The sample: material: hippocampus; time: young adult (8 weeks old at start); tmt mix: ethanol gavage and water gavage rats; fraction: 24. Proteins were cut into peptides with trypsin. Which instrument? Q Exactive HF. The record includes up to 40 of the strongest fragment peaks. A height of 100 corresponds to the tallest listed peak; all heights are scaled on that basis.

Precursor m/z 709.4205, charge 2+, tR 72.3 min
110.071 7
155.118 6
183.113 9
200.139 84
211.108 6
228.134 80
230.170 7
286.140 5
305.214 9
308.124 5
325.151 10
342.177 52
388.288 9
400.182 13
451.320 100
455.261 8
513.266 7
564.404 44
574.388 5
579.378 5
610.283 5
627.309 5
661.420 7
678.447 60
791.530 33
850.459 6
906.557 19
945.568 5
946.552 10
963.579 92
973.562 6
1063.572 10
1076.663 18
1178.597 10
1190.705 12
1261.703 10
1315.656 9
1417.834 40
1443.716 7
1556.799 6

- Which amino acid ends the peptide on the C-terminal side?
  Lysine, i.e. K.

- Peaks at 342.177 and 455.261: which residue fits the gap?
  The gap is 113.084, which matches leucine or isoleucine (L/I), residue mass 113.084.

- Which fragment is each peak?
  451.320 (y1), 963.579 (y6), 200.139 (a2), 228.134 (b2), 678.447 (y3), 342.177 (b3), 564.404 (y2), 1417.834 (precursor), 791.530 (y4), 906.557 (y5), 1076.663 (y7), 400.182 (int(NIGD)), 1190.705 (y8), 946.552 (y6-NH3), 325.151 (b3-NH3), 305.214 (intact tag), 455.261 (b4), 661.420 (y3-NH3), 211.108 (b2-NH3), 627.309 (b6), 286.140 (int(IGD)), 610.283 (b6-NH3), 945.568 (y6-H2O)

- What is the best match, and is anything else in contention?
  NINIGDLNIK[TMTpro]
Conf.: firm

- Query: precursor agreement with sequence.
  Against the calculated m/z of 709.4203, the error is +0.2 ppm.

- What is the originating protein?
  Adaptor related protein complex 3 subunit sigma 2 (Ap3s2, A0A0G2K302), residues 189 to 198 (not unique: other genes encoding it, 1).

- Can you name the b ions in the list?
  b2, b3, b4 and b6.